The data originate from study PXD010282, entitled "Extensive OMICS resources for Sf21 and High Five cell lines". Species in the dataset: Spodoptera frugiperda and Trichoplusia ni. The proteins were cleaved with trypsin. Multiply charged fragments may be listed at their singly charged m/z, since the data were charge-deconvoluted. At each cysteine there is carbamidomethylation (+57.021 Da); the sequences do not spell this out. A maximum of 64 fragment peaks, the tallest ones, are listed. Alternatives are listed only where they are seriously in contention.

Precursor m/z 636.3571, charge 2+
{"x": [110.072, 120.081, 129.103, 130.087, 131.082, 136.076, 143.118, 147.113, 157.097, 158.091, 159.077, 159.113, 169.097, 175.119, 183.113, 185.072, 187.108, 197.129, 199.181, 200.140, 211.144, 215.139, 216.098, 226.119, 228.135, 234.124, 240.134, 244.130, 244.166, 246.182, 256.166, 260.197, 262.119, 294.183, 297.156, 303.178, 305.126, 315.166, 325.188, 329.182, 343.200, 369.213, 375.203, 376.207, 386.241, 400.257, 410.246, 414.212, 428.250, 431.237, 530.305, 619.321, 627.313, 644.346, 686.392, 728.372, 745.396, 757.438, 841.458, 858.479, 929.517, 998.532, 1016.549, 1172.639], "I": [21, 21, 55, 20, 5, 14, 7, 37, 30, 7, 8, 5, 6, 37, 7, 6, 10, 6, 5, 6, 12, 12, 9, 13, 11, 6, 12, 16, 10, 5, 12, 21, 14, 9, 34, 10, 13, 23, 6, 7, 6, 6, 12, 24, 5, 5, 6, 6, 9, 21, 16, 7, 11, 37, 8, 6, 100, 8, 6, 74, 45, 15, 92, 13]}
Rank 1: VGVSALTNVQQR
Posterior probability: 99%
Theoretical neutral mass: 1270.6993 Da
Precursor mass error: +0.2 ppm
Share of listed intensity explained: 70%
Bonds covered: 11 of 11
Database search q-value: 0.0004
Observed mass: 1270.700 Da
Peak assignments: 175.119 is y1, 303.178 is y2, 431.237 is y3, 530.305 is y4, 644.346 is y5, 745.396 is y6, 858.479 is y7, 929.517 is y8, 1016.549 is y9, 1172.639 is y11, 157.097 is b2, 256.166 is b3, 343.200 is b4, 158.091 is y1-NH3, 414.212 is y3-NH3, 728.372 is y6-NH3, 841.458 is y7-NH3, 998.532 is y9-H2O, 325.188 is b4-H2O, 129.103 is a2, 131.082 is internal SA-CO, 159.077 is internal SA, 159.113 is internal VS-CO, 169.097 is internal VS-H2O, 187.108 is internal VS, 197.129 is internal LT-H2O, 200.140 is internal VQ-CO, 215.139 is internal LT, 216.098 is internal TN, 226.119 is internal GVS-H2O, 228.135 is internal VQ, 244.130 is internal GVS, 297.156 is internal TNV-H2O, 315.166 is internal TNV, 329.182 is internal LTN, 428.250 is internal LTNV